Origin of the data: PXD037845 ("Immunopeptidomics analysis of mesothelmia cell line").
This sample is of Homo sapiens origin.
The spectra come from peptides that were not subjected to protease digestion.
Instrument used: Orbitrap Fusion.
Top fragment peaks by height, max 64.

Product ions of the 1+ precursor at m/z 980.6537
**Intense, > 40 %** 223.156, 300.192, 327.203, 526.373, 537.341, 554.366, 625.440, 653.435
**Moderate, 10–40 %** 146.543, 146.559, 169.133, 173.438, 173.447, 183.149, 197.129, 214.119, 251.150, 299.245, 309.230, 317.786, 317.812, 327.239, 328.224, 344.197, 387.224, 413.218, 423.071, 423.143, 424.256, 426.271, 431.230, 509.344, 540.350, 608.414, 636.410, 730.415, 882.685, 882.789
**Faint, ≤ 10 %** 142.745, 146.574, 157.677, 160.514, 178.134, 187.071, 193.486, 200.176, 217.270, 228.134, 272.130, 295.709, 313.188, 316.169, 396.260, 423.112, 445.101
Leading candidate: KVVNIVPVI (0.90)
PTMs: none; Monoisotopic mass: 979.6430 Da; Measured neutral mass: 979.646 Da; Residues whose order the peaks leave open: K1-V3, N4-I5, P7-I9
Peaks accounted for: 653.435 b6, 625.440 a6, 327.203 internal-VNI, 554.366 b5, 537.341 b5-NH3, 526.373 a5, 426.271 internal-VVNI, 327.239 b3, 636.410 b6-NH3, 424.256 b4-NH3, 299.245 a3, 328.224 y3, 313.188 internal-VVN, 200.176 a2